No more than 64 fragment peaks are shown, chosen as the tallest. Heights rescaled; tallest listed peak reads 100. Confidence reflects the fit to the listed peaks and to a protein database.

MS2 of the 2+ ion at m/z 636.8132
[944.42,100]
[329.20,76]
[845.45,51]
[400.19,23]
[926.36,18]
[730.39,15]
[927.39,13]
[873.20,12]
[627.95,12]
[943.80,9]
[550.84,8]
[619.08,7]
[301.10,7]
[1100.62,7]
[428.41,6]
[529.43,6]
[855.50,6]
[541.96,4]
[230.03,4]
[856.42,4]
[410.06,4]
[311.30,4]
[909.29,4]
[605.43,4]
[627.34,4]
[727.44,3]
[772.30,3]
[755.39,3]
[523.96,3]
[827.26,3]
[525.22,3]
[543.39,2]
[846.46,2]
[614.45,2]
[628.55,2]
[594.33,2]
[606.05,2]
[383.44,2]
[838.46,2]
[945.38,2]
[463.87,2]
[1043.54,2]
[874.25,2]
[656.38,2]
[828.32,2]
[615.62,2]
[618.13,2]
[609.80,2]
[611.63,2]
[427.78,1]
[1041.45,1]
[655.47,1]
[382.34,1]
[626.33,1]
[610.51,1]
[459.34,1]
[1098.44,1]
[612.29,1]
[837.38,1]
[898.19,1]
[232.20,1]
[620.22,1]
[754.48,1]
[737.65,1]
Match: TAGVVDSNEAPGR (confident, 99%)
Mods: none | Formula: C51H85N17O21 | Calculated mass: 1271.6106 Da | Explained intensity: 77% | Bonds covered: 7 of 12 | Organism: Anaerotignum neopropionicum | Observed mass: 1271.612 Da
Peak assignments: 944.42 is y9; 329.20 is y3 or b4; 845.45 is y8; 400.19 is y4; 926.36 is b10-18 or y9-18; 730.39 is y7; 873.20 is b9; 627.95 is precursor-18^2; 550.84 is y11^2; 301.10 is a4; 1100.62 is y11; 428.41 is b5; 529.43 is y5; 855.50 is b9-18; 230.03 is b3; 727.44 is b8-17; 827.26 is y8-18; 525.22 is b6-18; 543.39 is b6; 846.46 is y8+i; 945.38 is y9+i; 874.25 is b9+i

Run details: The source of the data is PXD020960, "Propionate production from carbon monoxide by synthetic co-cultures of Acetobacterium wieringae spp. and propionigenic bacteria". Species listed for the study: Acetobacterium wieringae and Anaerotignum neopropionicum DSM 3847. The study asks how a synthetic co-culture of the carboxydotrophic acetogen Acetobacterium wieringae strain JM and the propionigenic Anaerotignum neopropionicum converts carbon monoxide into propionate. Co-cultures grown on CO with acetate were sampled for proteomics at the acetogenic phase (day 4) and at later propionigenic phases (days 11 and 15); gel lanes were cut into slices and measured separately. Sample details: strain: Acetobacterium wieringae strain JM + Anaerotignum neopropionicum DSM 3847; material: cell pellet; treatment: carbon monoxide with 20 mM acetate; medium: basal medium with 1 mM formate, 0.1 g/L yeast extract, 20 mM acetate, CO/N2/CO2 (50:30:20) headspace; time: day 15; extract: SDS lysate, in-gel trypsin digest; fraction: gel slice 3. Proteolytic enzyme: trypsin. Mass spectrometer: LTQ Orbitrap. Fragmentation method: CID. Fragment m/z values are accurate only to about 0.5.